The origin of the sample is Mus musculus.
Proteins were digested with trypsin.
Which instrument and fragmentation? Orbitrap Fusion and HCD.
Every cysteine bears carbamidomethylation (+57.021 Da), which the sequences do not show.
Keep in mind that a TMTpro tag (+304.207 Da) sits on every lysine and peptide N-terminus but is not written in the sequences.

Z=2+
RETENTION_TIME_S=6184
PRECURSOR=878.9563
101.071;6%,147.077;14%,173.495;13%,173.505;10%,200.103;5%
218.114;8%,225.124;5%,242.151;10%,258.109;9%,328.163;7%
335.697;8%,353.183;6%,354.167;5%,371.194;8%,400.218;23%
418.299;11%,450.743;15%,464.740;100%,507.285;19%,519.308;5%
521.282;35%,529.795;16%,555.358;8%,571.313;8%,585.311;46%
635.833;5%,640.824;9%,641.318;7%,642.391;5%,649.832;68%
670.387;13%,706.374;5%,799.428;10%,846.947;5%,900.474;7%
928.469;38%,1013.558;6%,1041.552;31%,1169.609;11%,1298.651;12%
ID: LHDEEIQELQAQ
Match confidence: 99%
Modifications: only the fixed ones
Molecular formula: C69[13C]7H122N18[15N]2O27
Explained intensity: 62%
Bond coverage: 11 of 11
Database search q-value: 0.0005
Protein match: Vimentin (Vim, P20152)
Location: 237-248
Specificity: one end was not made by the enzyme
Annotated peaks: 101.071 -> Imm-Q, 147.077 -> y1, 200.103 -> y2-H2O, 218.114 -> y2, 242.151 -> int(IQ), 258.109 -> int(QE), 328.163 -> y3-H2O, 353.183 -> int(EIQ-H2O), 371.194 -> int(EIQ), 418.299 -> b1, 521.282 -> b6++, 555.358 -> b2, 585.311 -> b7++, 640.824 -> b8-H2O++, 641.318 -> b8-NH3++, 642.391 -> a3, 649.832 -> b8++, 670.387 -> b3, 706.374 -> b9++, 799.428 -> b4, 900.474 -> a5, 928.469 -> b5, 1013.558 -> a6, 1041.552 -> b6, 1169.609 -> b7, 1298.651 -> b8